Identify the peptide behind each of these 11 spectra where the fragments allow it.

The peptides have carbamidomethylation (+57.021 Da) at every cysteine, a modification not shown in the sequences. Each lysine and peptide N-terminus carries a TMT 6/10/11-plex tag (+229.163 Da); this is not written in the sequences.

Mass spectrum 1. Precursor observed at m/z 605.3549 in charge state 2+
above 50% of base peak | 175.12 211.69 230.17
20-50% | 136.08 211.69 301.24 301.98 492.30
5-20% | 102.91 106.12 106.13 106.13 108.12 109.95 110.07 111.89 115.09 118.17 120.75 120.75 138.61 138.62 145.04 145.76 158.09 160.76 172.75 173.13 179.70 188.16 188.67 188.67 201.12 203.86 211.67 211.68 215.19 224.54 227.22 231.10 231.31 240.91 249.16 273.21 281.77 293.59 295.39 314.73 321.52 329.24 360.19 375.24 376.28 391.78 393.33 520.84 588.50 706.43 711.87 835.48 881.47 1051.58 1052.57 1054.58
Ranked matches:
#1 VYLTESLR - 0.65
Peak annotations: 136.08 (Y immonium) | 158.09 (y1-NH3) | 175.12 (y1) | 230.17 (cleaved tag) | 301.24 (a1) | 329.24 (b1) | 375.24 (y3) | 492.30 (b2) | 706.43 (b4) | 835.48 (b5) | 881.47 (y7)

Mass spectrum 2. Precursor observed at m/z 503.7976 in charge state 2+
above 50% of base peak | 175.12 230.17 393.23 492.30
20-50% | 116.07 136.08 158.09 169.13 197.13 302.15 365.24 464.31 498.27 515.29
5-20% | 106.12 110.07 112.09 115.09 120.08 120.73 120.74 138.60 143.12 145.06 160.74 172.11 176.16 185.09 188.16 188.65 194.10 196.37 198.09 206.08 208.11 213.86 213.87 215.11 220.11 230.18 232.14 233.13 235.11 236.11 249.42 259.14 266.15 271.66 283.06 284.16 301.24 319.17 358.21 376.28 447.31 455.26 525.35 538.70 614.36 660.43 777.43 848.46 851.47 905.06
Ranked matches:
#1 YVPVSGR - 0.65
Peak annotations: 112.09 (R-NH3 immonium) | 136.08 (Y immonium) | 145.06 (internal SG) | 158.09 (y1-NH3) | 169.13 (internal VP-CO) | 175.12 (y1) | 197.13 (internal VP) | 215.11 (y2-NH3) | 230.17 (cleaved tag) | 232.14 (y2) | 266.15 (internal PVS-H2O) | 284.16 (internal PVS) | 302.15 (y3-NH3) | 319.17 (y3) | 365.24 (a1) | 393.23 (b1) | 464.31 (a2) | 492.30 (b2) | 498.27 (y5-NH3) | 515.29 (y5) | 614.36 (y6)

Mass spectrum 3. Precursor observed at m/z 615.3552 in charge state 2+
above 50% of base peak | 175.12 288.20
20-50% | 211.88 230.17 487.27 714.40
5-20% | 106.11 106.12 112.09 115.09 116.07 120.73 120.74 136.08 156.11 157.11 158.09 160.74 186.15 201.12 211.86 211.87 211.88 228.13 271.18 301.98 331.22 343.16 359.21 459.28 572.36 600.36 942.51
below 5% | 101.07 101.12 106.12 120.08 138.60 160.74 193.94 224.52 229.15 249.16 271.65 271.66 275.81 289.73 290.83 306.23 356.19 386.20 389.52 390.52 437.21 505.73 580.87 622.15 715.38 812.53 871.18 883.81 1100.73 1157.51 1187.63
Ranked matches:
#1 EQLNIDIR - 0.85
Monoisotopic mass: 1228.6978 Da
Peak annotations: 101.07 (Q immonium) | 112.09 (R-NH3 immonium) | 157.11 (y1-H2O) | 158.09 (y1-NH3) | 175.12 (y1) | 228.13 (internal LN) | 230.17 (cleaved tag) | 271.18 (y2-NH3) | 288.20 (y2) | 331.22 (a1) | 343.16 (internal NID) | 356.19 (internal QLN) | 359.21 (b1) | 386.20 (y3-NH3) | 459.28 (a2) | 487.27 (b2) | 572.36 (a3) | 600.36 (b3) | 714.40 (b4) | 942.51 (b6)

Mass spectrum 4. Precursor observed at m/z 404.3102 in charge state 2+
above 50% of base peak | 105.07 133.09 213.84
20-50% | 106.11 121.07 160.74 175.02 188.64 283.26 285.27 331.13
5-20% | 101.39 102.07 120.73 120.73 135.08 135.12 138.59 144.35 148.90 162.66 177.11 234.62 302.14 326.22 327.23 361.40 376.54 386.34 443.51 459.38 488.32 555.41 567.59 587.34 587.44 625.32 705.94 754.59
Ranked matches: none found

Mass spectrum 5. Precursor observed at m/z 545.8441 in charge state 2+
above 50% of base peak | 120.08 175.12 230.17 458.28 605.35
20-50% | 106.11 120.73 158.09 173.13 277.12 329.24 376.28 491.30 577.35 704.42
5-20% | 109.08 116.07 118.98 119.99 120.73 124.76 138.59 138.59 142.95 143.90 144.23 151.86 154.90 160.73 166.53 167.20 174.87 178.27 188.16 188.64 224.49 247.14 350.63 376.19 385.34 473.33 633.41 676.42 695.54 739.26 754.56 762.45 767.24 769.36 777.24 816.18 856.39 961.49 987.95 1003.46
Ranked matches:
#1 VEFVLVR - 0.70
Peak annotations: 120.08 (F immonium) | 158.09 (y1-NH3) | 175.12 (y1) | 230.17 (cleaved tag) | 329.24 (b1) | 376.19 (internal EFV) | 458.28 (b2) | 577.35 (a3) | 605.35 (b3) | 633.41 (y5) | 676.42 (a4) | 704.42 (b4) | 762.45 (y6)

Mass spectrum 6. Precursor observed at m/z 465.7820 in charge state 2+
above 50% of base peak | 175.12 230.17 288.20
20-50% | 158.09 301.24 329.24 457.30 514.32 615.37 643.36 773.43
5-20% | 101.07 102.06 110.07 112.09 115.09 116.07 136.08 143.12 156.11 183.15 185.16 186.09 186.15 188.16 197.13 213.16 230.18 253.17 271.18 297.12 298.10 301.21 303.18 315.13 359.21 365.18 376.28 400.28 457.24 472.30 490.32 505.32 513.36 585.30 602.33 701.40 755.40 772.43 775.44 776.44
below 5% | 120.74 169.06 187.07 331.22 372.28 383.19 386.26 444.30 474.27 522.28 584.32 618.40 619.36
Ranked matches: none found

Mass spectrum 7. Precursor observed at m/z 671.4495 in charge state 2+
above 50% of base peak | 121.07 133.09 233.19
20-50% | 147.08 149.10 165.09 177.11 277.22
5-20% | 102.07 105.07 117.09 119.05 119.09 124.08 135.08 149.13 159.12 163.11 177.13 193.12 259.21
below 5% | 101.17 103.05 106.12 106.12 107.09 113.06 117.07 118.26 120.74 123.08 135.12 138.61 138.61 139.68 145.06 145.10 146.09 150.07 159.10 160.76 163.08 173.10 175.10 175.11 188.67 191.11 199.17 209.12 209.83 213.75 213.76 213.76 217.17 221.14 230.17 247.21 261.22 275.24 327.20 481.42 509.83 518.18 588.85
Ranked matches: no confident match

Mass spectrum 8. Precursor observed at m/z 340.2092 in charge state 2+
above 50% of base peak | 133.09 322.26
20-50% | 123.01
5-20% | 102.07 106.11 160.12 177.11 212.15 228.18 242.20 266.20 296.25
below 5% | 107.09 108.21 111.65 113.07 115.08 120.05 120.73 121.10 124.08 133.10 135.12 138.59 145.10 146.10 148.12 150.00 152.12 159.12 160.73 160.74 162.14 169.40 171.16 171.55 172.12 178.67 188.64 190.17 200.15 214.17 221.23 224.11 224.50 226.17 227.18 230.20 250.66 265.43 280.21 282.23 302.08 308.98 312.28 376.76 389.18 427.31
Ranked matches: unidentified

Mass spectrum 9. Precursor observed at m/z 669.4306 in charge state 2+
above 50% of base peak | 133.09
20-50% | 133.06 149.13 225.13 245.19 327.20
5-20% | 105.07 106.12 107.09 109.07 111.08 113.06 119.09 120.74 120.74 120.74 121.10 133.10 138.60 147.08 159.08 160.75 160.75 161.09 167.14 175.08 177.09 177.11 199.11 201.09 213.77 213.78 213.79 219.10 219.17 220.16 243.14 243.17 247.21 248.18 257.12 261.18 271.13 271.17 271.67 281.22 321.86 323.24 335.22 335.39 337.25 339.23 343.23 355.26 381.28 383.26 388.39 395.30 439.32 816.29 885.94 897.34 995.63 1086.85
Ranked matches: unknown

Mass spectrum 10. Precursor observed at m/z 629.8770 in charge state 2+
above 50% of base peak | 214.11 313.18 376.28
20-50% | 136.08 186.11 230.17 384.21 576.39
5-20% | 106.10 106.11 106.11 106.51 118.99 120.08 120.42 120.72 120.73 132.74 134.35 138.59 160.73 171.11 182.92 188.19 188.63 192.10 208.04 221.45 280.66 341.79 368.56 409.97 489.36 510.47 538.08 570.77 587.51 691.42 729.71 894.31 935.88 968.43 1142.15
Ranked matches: none found

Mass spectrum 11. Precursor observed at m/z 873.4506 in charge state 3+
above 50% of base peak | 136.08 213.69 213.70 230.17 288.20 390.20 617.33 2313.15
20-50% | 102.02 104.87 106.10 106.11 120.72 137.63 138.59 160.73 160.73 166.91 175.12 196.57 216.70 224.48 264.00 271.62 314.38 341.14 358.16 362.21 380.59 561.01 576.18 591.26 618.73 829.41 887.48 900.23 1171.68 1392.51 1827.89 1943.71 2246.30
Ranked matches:
#1 CINPDQQEYAGLIEILDELR - 0.85
Monoisotopic mass: 2617.3261 Da
Peak annotations: 136.08 (Y immonium) | 175.12 (y1) | 230.17 (cleaved tag) | 288.20 (y2) | 341.14 (internal PDQ) | 358.16 (internal LDE) | 362.21 (a1) | 390.20 (b1) | 617.33 (b3) | 829.41 (b5) | 887.48 (y7)

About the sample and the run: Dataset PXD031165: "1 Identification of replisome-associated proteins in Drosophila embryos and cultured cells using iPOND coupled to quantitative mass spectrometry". The sample was sourced from Drosophila melanogaster. Conditions of this sample: material: whole embryos; time: 3-5 h after egg laying (post-MZT); extract: iPOND streptavidin pull-down of EdU-labelled nascent chromatin; multiplexed conditions: EdU pulse and thymidine chase replicates. Enzyme: trypsin. MS2 fragmentation method: HCD.